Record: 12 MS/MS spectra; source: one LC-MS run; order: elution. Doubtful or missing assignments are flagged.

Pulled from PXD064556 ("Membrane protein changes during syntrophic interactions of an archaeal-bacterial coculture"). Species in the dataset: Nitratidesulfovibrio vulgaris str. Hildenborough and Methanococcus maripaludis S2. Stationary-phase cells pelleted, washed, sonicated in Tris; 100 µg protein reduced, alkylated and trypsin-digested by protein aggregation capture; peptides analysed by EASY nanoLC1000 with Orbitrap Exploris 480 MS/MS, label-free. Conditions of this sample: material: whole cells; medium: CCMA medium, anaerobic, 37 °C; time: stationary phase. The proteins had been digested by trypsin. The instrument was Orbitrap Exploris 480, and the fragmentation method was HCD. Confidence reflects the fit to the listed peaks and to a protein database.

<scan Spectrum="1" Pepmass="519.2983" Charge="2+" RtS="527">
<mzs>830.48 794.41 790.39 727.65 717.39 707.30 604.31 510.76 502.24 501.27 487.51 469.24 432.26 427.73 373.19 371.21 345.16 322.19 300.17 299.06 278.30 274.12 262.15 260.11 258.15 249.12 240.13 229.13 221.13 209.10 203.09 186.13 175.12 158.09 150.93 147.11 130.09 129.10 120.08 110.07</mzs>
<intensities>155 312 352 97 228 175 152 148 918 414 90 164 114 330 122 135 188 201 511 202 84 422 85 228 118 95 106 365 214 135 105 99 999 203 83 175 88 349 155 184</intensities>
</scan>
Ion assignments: none made
Best match: unidentified

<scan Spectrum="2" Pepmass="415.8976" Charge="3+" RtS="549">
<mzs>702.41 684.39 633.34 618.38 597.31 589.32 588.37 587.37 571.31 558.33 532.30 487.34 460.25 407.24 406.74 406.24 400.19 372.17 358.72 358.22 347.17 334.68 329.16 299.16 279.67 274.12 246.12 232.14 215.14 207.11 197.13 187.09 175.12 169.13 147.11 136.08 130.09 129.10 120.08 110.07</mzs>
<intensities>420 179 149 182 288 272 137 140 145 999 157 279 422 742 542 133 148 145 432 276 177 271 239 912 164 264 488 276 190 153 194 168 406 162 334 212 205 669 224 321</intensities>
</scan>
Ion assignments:
129.10  y1-H2O+
147.11  y1+
110.07  imm(H)
130.09  y1-NH3+
684.39  y7-NH3+
Best match: HNGHVAAIVEAK
ID confidence: 0.40
Could also be: -

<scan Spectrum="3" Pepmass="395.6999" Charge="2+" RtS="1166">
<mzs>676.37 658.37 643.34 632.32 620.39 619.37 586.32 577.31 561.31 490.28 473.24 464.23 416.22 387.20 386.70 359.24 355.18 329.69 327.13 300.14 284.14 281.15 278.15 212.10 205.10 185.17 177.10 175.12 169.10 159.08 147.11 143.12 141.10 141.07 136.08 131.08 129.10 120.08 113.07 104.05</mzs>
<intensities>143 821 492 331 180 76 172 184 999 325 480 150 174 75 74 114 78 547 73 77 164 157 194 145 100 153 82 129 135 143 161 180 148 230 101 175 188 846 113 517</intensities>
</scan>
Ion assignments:
104.05  imm(M)
632.32  y5+
141.07  b2-H2O+
278.15  y2+
129.10  y1-H2O+
131.08  a2+
147.11  y1+
281.15  y4++
464.23  y3+
212.10  b3-H2O+
159.08  b2+
355.18  internal-APW
387.20  prec-H2O++ M+1
386.70  prec-H2O++
Best match: GTAPWMK
ID confidence: 0.90
Could also be: -
Monoisotopic mass: 789.3843 Da; Bonds covered: 5 of 6; Protein: Orotidine 5'-phosphate decarboxylase (pyrF, Q72DM8)
Likely interfering peptide: MPAMLAR (2+), giving y1+ 175.12, b3+ 300.14, y3+ 359.24, y4+ 490.28, y6+ 658.37

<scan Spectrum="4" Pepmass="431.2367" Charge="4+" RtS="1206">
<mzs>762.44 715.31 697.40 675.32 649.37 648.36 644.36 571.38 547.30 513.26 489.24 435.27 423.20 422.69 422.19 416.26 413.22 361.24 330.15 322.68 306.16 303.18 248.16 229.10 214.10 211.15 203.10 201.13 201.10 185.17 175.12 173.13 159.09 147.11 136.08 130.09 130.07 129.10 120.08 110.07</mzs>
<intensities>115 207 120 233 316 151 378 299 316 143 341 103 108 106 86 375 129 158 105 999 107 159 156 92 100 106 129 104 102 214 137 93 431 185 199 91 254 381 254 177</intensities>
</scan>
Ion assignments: none made
Best match: no reliable match

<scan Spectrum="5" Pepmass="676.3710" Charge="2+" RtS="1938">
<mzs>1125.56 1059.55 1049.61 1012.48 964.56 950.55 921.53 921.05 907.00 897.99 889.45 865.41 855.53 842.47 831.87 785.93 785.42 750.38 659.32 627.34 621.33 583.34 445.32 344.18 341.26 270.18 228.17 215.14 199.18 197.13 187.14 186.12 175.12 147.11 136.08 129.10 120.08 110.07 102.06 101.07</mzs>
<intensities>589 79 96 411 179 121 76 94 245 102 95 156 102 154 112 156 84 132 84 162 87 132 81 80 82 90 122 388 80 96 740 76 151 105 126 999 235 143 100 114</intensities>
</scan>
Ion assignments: none made
Best match: not identified

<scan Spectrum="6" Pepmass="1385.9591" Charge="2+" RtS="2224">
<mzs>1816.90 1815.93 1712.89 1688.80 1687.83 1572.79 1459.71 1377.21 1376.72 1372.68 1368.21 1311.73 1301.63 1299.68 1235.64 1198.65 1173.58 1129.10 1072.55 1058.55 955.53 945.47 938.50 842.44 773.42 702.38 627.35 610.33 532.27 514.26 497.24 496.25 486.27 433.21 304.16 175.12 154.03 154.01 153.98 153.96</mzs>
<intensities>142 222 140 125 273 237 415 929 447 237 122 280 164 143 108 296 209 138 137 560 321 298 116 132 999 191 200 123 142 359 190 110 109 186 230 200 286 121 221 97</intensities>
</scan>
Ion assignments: none made
Best match: not identified
Some peaks fit a peptide that may have been co-isolated: ATGANVITNIKDLSAQDLGDAGLVEER (2+), giving y1+ 175.12, y2+ 304.16, y3+ 433.21, b6+ 514.26, y4+ 532.27, b7+ 627.35, y6+ 702.38, y7+ 773.42, b9+ 842.44, y9+ 945.47, b10+ 955.53, y10+ 1058.55, y11+ 1173.58, b12+ 1198.65, y12+ 1301.63, b13+ 1311.73, y13+ 1372.68, y14+ 1459.71, y15+ 1572.79

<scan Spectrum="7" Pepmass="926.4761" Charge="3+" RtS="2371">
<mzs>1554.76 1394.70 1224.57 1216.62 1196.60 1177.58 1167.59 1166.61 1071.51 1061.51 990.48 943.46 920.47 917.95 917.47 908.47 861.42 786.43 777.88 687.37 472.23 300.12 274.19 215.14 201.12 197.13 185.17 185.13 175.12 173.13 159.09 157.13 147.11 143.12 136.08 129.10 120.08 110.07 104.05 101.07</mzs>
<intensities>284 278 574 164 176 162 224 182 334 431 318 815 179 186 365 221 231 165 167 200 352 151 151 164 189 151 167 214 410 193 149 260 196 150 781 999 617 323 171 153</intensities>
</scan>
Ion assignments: none made
Best match: not identified

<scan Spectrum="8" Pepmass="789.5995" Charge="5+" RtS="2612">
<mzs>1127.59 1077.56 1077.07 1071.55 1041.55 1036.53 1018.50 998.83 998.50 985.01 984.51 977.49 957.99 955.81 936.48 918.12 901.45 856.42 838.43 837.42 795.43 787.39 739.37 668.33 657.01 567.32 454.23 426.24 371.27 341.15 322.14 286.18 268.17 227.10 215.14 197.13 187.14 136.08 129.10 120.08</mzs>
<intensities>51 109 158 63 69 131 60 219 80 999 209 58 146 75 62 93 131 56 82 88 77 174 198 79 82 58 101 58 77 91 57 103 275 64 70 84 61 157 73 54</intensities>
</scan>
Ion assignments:
998.83  b26+++ M+1
739.37  y7+
136.08  imm(Y)
838.43  y8+
998.50  b26+++
668.33  y6+
129.10  y1-H2O+
Best match: TANGYKVTVGSVAHPMEEKHWIEWIELVADGVSYK
ID confidence: 0.60
Could also be: -

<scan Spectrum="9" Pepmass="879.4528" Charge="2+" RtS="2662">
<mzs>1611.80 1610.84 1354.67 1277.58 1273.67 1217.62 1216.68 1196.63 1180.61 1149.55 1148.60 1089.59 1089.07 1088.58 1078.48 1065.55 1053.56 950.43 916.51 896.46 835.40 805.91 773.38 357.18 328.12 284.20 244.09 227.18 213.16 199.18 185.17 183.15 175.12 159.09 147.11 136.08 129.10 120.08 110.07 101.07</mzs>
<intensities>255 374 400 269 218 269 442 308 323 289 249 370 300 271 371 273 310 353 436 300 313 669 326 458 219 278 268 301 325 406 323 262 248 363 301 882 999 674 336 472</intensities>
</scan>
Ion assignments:
129.10  y1-H2O+
136.08  imm(Y)
120.08  imm(F)
773.38  y12++
213.16  b2+
185.17  a2+
147.11  y1+
284.20  b3+
1065.55  y8+
1611.80  b13+
Best match: VLAFMMEVERELYK
ID confidence: 0.35
Could also be: -

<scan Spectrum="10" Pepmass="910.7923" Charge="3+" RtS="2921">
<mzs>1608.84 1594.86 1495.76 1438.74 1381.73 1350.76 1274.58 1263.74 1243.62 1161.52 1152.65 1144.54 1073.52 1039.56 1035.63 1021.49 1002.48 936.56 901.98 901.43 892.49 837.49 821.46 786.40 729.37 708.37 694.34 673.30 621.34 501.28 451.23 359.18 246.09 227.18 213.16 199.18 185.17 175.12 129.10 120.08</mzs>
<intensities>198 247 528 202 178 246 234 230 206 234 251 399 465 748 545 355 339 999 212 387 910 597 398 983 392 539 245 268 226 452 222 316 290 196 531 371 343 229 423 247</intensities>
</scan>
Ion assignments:
786.40  y7+
1073.52  y10+
501.28  y4+
1144.54  y11+
729.37  y6+
901.43  y8+
1002.48  y9+
359.18  b3+
246.09  b2+
1161.52  b12+
1274.58  b13+
175.12  y1+
1243.62  y12+
1438.74  y14-NH3+
Best match: NMITGAAQMDGAIIVVAATDGPMPQTR at M+1
ID confidence: 0.90
Could also be: -
Monoisotopic mass: 2728.3346 Da; Bonds covered: 13 of 26

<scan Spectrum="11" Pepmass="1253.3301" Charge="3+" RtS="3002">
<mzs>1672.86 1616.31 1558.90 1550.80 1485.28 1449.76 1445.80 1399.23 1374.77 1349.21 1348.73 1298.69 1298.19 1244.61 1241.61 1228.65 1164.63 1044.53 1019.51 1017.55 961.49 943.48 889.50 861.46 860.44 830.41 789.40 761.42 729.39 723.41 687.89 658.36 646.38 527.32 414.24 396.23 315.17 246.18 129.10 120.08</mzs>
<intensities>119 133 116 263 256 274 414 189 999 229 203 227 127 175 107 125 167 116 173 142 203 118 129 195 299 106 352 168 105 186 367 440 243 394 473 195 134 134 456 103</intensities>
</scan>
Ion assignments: none made
Best match: no peptide assigned

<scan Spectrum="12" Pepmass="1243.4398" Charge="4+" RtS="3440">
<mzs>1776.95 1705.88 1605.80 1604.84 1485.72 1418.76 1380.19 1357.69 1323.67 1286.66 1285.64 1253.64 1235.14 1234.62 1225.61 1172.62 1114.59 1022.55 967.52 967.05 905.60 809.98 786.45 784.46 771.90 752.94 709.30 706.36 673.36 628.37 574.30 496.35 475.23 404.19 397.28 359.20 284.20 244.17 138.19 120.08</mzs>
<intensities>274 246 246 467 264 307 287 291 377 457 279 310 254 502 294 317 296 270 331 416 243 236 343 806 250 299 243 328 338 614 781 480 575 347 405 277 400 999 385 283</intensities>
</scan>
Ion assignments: none made
Best match: no confident match